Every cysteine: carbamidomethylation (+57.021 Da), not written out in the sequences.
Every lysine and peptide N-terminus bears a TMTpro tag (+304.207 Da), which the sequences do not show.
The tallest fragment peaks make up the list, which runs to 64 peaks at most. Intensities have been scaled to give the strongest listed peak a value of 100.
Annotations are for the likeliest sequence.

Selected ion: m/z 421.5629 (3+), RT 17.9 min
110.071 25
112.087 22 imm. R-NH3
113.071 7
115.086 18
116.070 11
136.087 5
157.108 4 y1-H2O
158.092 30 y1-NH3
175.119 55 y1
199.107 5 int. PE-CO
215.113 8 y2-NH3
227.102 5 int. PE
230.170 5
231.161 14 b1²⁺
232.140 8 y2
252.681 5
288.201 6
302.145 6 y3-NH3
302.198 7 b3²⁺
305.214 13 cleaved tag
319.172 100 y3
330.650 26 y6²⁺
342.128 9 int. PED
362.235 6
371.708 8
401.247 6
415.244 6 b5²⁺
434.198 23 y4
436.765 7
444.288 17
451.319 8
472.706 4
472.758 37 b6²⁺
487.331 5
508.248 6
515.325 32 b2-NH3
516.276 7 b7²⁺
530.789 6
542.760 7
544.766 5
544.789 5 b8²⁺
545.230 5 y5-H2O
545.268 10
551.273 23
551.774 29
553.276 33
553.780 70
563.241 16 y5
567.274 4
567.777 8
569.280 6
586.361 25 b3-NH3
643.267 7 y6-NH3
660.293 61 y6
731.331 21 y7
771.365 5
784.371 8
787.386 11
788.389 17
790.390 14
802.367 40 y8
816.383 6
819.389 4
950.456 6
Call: RAAPEDSGR
Match confidence: very high
Modified residues: only the fixed ones
Explained intensity: 59%
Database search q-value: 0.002
Protein: Basement membrane-specific heparan sulfate proteoglycan core protein (HSPG2, P98160)
Position in protein: 3354-3362

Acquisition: Biological source: Homo sapiens. For digestion, trypsin was used. Fragment spectra were generated by HCD and measured on Orbitrap Exploris 480.